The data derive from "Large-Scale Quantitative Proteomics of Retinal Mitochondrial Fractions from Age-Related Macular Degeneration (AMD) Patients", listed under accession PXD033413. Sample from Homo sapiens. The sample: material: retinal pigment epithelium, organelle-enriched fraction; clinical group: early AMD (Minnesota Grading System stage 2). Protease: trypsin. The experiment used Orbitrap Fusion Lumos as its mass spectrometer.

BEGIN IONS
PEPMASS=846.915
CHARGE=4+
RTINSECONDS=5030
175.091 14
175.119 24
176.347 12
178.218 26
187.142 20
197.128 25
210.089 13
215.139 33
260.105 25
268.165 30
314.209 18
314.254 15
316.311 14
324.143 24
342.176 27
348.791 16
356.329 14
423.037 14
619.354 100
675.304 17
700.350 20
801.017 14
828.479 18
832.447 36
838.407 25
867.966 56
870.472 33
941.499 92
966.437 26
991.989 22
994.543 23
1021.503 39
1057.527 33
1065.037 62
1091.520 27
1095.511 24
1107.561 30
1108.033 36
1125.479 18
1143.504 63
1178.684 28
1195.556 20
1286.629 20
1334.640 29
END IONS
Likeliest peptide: LTAMATHSESNLSC(cam)FAQEDIAIC(cam)RPHLAIK, 90%
Elemental formula: C144H234N42O46S3
Bond coverage: 10 of 29
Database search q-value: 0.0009
Protein: Protein 4.2 (EPB42, P16452)
Neutral mass: 3383.631 Da
Peak assignments: 187.14 a(2); 197.13 b(2)-H2O; 215.14 b(2); 268.17 b(3)-H2O; 314.21 y(3)-NH3; 832.45 y(14)++; 867.97 y(15)++; 941.50 y(16)++; 994.54 y(8); 1021.50 y(17)++; 1057.53 y(28)+++; 1065.04 y(18)++; 1125.48 b(11)-H2O; 1143.50 b(11); 1178.68 y(10); 1286.63 y(22)++